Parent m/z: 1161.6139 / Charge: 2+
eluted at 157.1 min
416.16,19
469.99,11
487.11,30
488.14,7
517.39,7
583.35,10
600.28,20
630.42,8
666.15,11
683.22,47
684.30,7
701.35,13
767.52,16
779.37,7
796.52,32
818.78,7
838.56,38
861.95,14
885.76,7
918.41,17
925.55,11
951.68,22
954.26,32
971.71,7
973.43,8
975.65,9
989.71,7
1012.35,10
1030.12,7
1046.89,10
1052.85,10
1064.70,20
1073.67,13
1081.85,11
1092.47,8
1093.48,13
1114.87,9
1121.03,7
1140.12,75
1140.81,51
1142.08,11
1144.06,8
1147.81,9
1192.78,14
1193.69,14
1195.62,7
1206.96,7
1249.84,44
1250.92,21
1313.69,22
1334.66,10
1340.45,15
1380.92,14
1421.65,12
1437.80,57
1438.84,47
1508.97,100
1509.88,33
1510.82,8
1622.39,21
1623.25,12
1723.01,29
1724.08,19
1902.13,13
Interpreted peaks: y16 (1508.97) | y15 (1437.80) | y15 iso1 (1438.84) | b7-H2O (683.22) | y13 (1249.84) | y8 (838.56) | y16 iso1 (1509.88) | b8-H2O (796.52) | y20++ (954.26) | b5 (487.11) | y18 (1723.01) | y9 (951.68) | y13 iso1 (1250.92) | y10 (1064.70) | b6 (600.28) | b4 (416.16) | y18 iso1 (1724.08) | y7 (767.52) | y14 (1380.92) | y18++ (861.95) | y12 (1192.78) | b7 (701.35) | b11 (1073.67) | y6 (630.42) | b5 iso1 (488.14) | b9 (885.76) | y5 (517.39) | b7-H2O iso1 (684.30)
Sequences that fit:
  [Carbamyl]-GEADAITIAGMGGALIAHILEAGK | leaning, 80%
Measured neutral mass: 2321.213 Da

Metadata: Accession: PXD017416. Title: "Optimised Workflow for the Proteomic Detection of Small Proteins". The biological source of the sample is Bacillus subtilis subsp. subtilis str. 168. Conditions of this sample: strain: 168 trp+; material: cells; extract: Lys-C digest; method: LTQ Orbitrap Elite, CID. Precursors were fragmented using CID. Fragment tolerance: 0.5 m/z.